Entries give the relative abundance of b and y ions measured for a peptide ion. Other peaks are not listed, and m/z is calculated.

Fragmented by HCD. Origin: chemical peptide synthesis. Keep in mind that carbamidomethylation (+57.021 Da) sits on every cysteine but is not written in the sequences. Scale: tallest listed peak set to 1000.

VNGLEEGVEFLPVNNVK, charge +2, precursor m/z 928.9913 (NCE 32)
147.113 [28](y1)  214.119 [127](b2)  246.181 [25](y2)  271.140 [377](b3)  360.224 [79](y3)
384.224 [38](b4)  474.267 [190](y4)  513.267 [25](b5)  573.336 [22](y5)  608.340 [4](y11++)
642.309 [20](b6)  670.388 [1000](y6)  699.331 [35](b7)  783.472 [167](y7)  798.399 [22](b8)
927.442 [17](b9)  930.541 [138](y8)  1059.583 [230](y9)  1074.510 [11](b10)  1158.652 [56](y10)
1215.673 [157](y11)  1344.716 [85](y12)  1473.758 [63](y13)  1586.842 [5](y14)  1643.864 [8](y15)

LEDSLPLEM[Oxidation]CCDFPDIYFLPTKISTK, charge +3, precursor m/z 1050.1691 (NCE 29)
147.113 [56](y1)  243.134 [352](b2)  335.193 [149](y3)  358.161 [302](b3)  387.740 [56](y7++)
445.193 [477](b4)  448.277 [114](y4)  558.277 [288](b5)  576.372 [50](y5)  599.348 [110](y10++)
655.330 [63](b6)  677.419 [42](y6)  761.929 [159](y13++)  768.414 [54](b7)  774.472 [1000](y7)
835.464 [61](y14++)  887.556 [225](y8)  1034.625 [244](y9)  1126.525 [93](y18++)  1191.047 [57](y19++)
1197.688 [241](y10)  1296.115 [699](y21++)  1310.772 [174](y11)  1522.852 [206](y13)

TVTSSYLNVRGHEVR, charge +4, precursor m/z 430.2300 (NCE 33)
175.119 [194](y1)  201.123 [262](b2)  274.187 [400](y2)  302.171 [16](b3)  377.209 [22](y6++)
403.230 [28](y3)  414.895 [11](y10+++)  426.744 [76](y7++)  483.765 [362](y8++)  515.267 [7](b14+++)
540.307 [495](y9++)  597.310 [73](y5)  621.839 [431](y10++)  665.355 [1000](y11++)  708.871 [489](y12++)
759.395 [54](y13++)

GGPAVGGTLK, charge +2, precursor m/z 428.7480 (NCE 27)
115.050 [17](b2)  147.113 [90](y1)  212.103 [135](b3)  260.197 [22](y2)  283.140 [147](b4)
371.727 [1000](y8++)  382.208 [77](b5)  400.237 [36](y9++)  418.266 [34](y4)  475.287 [401](y5)
574.356 [316](y6)  645.393 [215](y7)  742.446 [44](y8)

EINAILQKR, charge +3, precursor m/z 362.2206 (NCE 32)
152.111 [15](y2++)  175.119 [328](y1)  216.140 [30](y3++)  243.134 [9](b2)  272.682 [162](y4++)
303.214 [131](y2)  329.224 [116](y5++)  357.177 [12](b3)  364.742 [77](y6++)  421.764 [39](y7++)
428.214 [8](b4)  431.272 [414](y3)  544.357 [1000](y4)  657.441 [348](y5)  728.478 [82](y6)
842.521 [16](y7)

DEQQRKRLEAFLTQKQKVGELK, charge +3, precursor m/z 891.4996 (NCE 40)
147.113 [1000](y1)  245.077 [316](b2)  260.197 [901](y2)  446.261 [514](y4)  471.249 [148](b7++)
545.329 [165](y5)  592.313 [217](b9++)  673.424 [131](y6)  701.365 [227](b11++)  757.907 [284](b12++)
808.431 [206](b13++)  872.460 [387](b14++)  936.508 [600](b15++)  1000.537 [199](b16++)  1064.585 [282](b17++)

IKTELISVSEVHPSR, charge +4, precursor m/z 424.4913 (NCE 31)
175.119 [190](y1)  180.106 [13](y3++)  236.642 [6](b4++)  242.186 [81](b2)  248.635 [193](y4++)
262.151 [40](y2)  293.184 [31](b5++)  298.169 [149](y5++)  304.163 [17](y8+++)  333.174 [6](y9+++)
343.234 [25](b3)  349.726 [9](b6++)  359.204 [1000](y3)  362.690 [76](y6++)  393.242 [9](b7++)
406.206 [991](y7++)  455.741 [226](y8++)  472.277 [238](b4)  496.263 [606](y4)  499.257 [500](y9++)
527.958 [14](y14+++)  555.799 [23](y10++)  585.361 [321](b5)  595.331 [264](y5)  698.445 [24](b6)
724.374 [106](y6)  785.477 [14](b7)  811.406 [508](y7)  910.474 [14](y8)  997.506 [16](y9)

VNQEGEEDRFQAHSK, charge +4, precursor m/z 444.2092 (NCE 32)
147.113 [151](y1)  186.106 [15](y3++)  214.119 [195](b2)  221.624 [14](y4++)  234.145 [356](y2)
330.170 [47](y8+++)  342.177 [68](b3)  371.204 [124](y3)  373.184 [20](y9+++)  435.206 [81](y11+++)
437.238 [166](y7++)  442.241 [145](y4)  471.220 [25](b4)  494.752 [393](y8++)  559.273 [765](y9++)
570.299 [31](y5)  623.794 [203](y10++)  652.305 [1000](y11++)  657.284 [39](b6)  716.826 [306](y12++)